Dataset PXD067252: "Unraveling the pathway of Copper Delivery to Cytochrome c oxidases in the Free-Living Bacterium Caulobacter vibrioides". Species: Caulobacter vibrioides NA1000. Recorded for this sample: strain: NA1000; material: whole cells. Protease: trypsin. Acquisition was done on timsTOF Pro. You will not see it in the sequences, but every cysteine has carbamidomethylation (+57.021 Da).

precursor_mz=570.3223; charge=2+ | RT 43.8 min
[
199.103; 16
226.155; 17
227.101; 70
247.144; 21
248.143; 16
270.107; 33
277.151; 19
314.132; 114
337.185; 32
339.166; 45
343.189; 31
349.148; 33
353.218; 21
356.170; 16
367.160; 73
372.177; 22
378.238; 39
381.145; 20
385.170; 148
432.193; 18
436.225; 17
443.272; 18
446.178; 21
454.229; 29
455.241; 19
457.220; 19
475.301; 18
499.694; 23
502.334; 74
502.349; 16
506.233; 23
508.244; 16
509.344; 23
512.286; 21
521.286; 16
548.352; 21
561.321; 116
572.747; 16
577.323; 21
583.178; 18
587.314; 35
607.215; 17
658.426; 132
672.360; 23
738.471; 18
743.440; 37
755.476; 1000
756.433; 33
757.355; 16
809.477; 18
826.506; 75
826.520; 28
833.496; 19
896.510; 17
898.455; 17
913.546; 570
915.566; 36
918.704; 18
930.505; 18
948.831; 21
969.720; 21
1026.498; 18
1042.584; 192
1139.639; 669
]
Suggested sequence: PESAPGVTLIR
Match confidence: very high
PTMs: none
Calculated monoisotopic mass: 1138.6346 Da
Precursor mass error: -4.0 ppm
Share of listed intensity explained: 74%
Cleavages seen: 6 of 10
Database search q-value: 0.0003
Measured neutral mass: 1138.630 Da
Specificity: one end was not made by the enzyme
Stretches of unproven order: G6-V7, T8-R11
Peak identities:
y4: 502.334
y6: 658.426
y7: 755.476
y7(2+): 378.238
y8: 826.520
y9: 913.546
y10: 1042.584
b2: 227.101
b3: 314.132
b4: 385.170
y8-NH3: 809.477
y9-NH3: 896.510
b4-H2O: 367.160
parent-H2O(2+): 561.321
parent: 1139.639